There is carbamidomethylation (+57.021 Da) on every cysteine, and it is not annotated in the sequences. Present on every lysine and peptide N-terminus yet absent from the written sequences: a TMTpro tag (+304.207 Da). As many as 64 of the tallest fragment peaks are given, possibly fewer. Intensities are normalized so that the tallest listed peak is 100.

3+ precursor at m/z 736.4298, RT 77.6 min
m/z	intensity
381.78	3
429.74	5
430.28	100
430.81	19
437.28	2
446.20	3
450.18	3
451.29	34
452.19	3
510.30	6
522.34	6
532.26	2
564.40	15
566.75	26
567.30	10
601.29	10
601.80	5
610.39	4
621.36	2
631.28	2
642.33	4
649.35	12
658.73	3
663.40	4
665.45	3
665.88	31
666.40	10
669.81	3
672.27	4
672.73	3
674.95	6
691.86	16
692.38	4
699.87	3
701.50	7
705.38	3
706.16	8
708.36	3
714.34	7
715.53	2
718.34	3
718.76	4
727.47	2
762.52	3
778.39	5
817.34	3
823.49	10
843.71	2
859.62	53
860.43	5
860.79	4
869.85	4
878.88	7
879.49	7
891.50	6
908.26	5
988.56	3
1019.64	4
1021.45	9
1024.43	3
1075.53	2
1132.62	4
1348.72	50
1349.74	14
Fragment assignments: y5(2+) 430.28; y5 859.62; b10 1348.72; y1 451.29; b10-H2O(2+) 665.88; b8(2+) 566.75; y2 564.40; b10+i 1349.74; a4 649.35; b9-H2O(2+) 601.29; b7(2+) 510.30; b10(2+) 674.95; b6 891.50; y5+i 860.43; b5 778.39; b7 1019.64; b8 1132.62; b9(2+) 610.39; y4 762.52; y4(2+) 381.78; y1+i 452.19; y3 665.45; y6 988.56; y7 1075.53
Top hit: VDGTTIQLSEPPTLK
Reliability: 99%
PTMs: only the fixed ones
Calculated monoisotopic mass: 2206.2706 Da
Error: -1.4 ppm
Matched intensity: 66%
Backbone bonds with an ion: 10 of 14
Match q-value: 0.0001
Organism: Streptomyces formicae
Precursor neutral mass: 2206.268 Da
Residues whose order the peaks leave open: V1-T5

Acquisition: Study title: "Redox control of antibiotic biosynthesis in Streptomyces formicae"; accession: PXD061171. Sample organism: Streptomyces formicae. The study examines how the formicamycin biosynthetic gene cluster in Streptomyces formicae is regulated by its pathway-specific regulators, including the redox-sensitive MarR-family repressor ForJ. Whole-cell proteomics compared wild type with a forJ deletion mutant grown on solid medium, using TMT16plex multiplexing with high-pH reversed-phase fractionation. Experimental condition: material: whole-cell biomass; medium: SFM agar; time: 5 days growth. Digest: trypsin. Recorded with CID fragmentation (instrument: Orbitrap Eclipse). Low-resolution MS/MS; allow 0.5 m/z on fragment masses.